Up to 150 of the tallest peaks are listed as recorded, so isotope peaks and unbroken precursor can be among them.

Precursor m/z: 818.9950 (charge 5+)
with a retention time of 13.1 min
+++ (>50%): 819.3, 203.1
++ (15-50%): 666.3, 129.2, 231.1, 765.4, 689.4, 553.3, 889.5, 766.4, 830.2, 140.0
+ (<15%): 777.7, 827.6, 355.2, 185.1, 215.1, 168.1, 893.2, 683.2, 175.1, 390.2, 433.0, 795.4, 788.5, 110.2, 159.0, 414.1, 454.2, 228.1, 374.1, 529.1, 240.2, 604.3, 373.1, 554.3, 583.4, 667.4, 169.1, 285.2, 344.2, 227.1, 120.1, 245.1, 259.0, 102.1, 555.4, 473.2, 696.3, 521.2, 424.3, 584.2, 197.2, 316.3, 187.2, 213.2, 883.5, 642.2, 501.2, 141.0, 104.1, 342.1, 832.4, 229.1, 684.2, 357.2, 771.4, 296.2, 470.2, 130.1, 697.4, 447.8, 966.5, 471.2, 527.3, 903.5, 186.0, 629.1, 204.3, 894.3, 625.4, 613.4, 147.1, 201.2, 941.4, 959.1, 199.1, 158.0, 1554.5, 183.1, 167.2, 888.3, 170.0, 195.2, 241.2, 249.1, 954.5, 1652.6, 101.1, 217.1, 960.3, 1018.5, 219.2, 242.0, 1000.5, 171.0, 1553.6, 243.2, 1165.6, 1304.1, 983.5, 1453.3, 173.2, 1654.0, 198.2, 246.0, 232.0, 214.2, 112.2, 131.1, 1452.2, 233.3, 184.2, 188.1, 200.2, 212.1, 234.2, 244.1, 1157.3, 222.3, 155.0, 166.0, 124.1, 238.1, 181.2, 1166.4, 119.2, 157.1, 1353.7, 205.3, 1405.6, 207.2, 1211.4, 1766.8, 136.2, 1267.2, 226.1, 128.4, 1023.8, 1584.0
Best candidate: TEDSDDIHFEPVVQMPEKVELVTGEEDEKVLYSQR [0.90]
Mods: none; Molecular formula: C177H276N44O65S; Calculated monoisotopic mass: 4089.9365 Da; Mass error: +0.5 ppm; Share of listed intensity explained: 24%; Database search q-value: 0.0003; Neutral mass: 4089.939 Da; Residues whose order the peaks leave open: T1-E2, D3-S4, D5-E10, P11-V13, Q14-E20, L21-V22, T23-K29, S33-Q34
Peak annotations: 104.1 = Imm-M, 120.1 = Imm-F, 157.1 = y1-H2O, 158.0 = y1-NH3, 175.1 = y1, 203.1 = a2, 231.1 = b2, 285.2 = y2-H2O, 373.1 = y3-NH3, 390.2 = y3, 433.0 = b4, 553.3 = y4, 554.3 = y4 M+1, 666.3 = y5, 667.4 = y5 M+1, 765.4 = y6, 883.5 = y15 2+, 1165.6 = y20-H2O 2+, 1304.1 = y22 2+, 1452.2 = y25 2+, 1553.6 = y13

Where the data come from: Cell lysates digested, fractionated, analysed by LC-MS/MS on an Orbitrap Fusion Lumos. Digestion: trypsin. Instrument for these spectra: Orbitrap Fusion Lumos. The fragment scans are low resolution (about ±0.5 m/z).